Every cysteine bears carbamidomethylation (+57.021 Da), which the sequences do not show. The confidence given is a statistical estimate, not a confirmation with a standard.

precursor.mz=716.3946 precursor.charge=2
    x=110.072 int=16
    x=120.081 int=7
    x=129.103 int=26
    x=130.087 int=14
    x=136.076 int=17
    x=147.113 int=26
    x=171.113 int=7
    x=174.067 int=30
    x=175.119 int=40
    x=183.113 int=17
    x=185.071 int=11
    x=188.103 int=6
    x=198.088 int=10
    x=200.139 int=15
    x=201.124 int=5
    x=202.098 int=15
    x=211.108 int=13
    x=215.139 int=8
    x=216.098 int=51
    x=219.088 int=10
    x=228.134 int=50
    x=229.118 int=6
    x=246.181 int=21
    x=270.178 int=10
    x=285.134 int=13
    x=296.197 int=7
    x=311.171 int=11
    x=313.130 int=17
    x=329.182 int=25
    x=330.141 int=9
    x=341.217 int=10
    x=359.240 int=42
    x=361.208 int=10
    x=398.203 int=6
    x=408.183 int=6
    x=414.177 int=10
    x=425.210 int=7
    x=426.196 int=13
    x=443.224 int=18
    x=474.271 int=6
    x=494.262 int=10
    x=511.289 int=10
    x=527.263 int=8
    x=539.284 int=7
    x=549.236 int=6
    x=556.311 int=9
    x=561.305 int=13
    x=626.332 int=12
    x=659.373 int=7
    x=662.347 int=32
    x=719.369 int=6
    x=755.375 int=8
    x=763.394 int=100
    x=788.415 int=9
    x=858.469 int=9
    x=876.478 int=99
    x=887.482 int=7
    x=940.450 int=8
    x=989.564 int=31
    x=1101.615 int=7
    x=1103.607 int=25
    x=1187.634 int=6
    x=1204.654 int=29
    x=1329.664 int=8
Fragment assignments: y(1) +R = 175.119, y(3) +AI = 359.240, y(4) +D = 474.271, y(6) +TS = 662.347, y(7) +T = 763.394, y(8) +L = 876.478, y(9) +L = 989.564, y(10) +N = 1103.607, y(11) +T = 1204.654, b(2) +IN = 228.134, b(3) +T = 329.182, b(4) +N = 443.224, b(5) +L = 556.311, y(8)-H2O = 858.469, y(11)-NH3 = 1187.634, b(2)-NH3 = 211.108, b(3)-H2O = 311.171, b(4)-H2O = 425.210, b(4)-NH3 = 426.196, b(5)-NH3 = 539.284, a(2) = 200.139, int. NT-CO = 188.103, int. NT-H2O = 198.088, int. LT = 215.139, int. NT = 216.098, int. NTN = 330.141, int. NLL = 341.217
Call: INTNLLTTSDAIR, probability 99%
Modified residues: none | Calculated mass: 1430.7729 Da | Matched intensity: 61% | Bond coverage: 9 of 12 | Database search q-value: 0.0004 | Observed mass: 1430.775 Da | Order not fixed by the main ion series: I1-N2, T8-S9, A11-I12

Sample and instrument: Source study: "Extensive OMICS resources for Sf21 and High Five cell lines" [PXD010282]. Species in the dataset: Spodoptera frugiperda and Trichoplusia ni. Recorded for this sample: strain: Sf21; material: cells; extract: tryptic peptides, high pH reversed-phase prefractionated; method: MaxQuant Andromeda peak list, HCD FTMS. Enzymatic digestion was performed using trypsin. The software merged each recognised isotope cluster into one peak at charge 1.